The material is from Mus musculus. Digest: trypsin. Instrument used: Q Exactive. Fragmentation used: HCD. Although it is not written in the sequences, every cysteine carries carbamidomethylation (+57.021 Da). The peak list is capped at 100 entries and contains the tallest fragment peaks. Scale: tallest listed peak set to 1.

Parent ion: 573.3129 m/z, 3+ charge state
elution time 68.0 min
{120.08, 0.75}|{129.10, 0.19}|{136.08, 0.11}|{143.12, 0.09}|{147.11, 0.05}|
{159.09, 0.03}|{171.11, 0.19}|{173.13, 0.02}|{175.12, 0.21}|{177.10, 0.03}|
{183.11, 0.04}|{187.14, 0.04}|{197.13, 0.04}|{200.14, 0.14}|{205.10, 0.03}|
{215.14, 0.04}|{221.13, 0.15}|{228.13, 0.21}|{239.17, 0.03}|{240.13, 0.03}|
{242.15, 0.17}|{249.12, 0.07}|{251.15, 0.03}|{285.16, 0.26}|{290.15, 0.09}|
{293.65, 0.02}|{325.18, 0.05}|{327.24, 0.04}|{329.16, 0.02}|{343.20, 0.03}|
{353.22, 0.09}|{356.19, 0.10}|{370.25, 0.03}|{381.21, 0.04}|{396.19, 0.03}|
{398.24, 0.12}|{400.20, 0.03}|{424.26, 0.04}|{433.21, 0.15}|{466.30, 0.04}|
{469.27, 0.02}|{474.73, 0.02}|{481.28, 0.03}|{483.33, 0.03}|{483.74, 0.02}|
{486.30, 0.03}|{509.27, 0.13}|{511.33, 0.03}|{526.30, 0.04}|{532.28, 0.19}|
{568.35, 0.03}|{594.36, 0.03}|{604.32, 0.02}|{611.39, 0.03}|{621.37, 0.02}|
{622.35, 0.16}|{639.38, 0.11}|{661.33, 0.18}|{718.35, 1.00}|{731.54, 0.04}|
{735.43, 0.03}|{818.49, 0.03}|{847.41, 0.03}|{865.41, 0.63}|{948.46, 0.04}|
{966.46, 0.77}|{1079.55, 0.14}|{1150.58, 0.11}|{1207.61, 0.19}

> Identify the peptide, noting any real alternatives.
1. LGLNLGAITFGEK[+114.0429]DR (secure)

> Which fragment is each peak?
718.35 is y5, 966.46 is y7, 120.08 is imm F, 865.41 is y6, 285.16 is internal-GLN, 228.13 is internal-LN, 175.12 is y1, 171.11 is b2, 532.28 is y3, 1207.61 is y10, 661.33 is y4, 242.15 is internal-LGA, 622.35 is b7-17, 221.13 is internal-TF-28, 433.21 is y6^2+, 200.14 is internal-LN-28, 1079.55 is y8, 398.24 is b4, 1150.58 is y9, 639.38 is b7, 356.19 is internal-NLGA, 290.15 is y2, 143.12 is a2, 249.12 is internal-TF, 215.14 is internal-IT, 197.13 is internal-IT-18, 381.21 is b4-17, 948.46 is y7-18, 187.14 is internal-IT-28, 370.25 is a4, 343.20 is internal-GAIT, 735.43 is b8-17, 611.39 is a7, 568.35 is b6, 847.41 is y6-18, 205.10 is internal-FG, 177.10 is internal-FG-28, 483.33 is a5, 511.33 is b5, 483.74 is y7^2+, 621.37 is b7-18, 474.73 is y7-18^2+